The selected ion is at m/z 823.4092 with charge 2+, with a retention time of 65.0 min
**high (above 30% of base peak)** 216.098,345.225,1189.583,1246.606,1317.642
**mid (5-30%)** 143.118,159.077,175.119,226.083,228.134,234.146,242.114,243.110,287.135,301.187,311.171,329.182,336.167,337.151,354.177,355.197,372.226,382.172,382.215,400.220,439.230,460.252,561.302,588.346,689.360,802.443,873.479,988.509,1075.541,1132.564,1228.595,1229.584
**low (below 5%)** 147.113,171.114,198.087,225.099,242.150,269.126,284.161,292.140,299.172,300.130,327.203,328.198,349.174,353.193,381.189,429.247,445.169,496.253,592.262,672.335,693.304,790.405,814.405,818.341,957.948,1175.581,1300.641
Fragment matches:
175.12	y1+
345.23	y3+
460.25	y4+
561.30	y5+
689.36	y6+
802.44	y7+
873.48	y8+
988.51	y9+
1075.54	y10+
1132.56	y11+
1189.58	y12+
1246.61	y13+
1317.64	y14+
159.08	b2+
216.10	b3+
329.18	b4+
400.22	b5+
328.20	y3-NH3+
672.34	y6-NH3+
1228.60	y13-H2O+
1229.58	y13-NH3+
198.09	b3-H2O+
311.17	b4-H2O+
439.23	b6-H2O+
496.25	b7-H2O+
301.19	a4+
372.23	a5+
814.41	precursor-H2O++
143.12	GL-CO internal
171.11	GL internal
228.13	GGL internal
242.15	LQ internal
243.11	AGGG internal
299.17	GGLA internal
Shortlist:
* TGGLAGGGSDALQTDGLR	confident, 99%
Chemical formula: C66H112N22O27 | Precursor mass error: -1.7 ppm | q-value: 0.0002

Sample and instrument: Species sampled: Rattus norvegicus. Sample conditions: material: beta cell line (insulinoma cells); extract: anti-FLAG co-immunoprecipitate, on-bead tryptic digest. Proteolysis: trypsin. Recorded with HCD fragmentation (instrument: Q Exactive).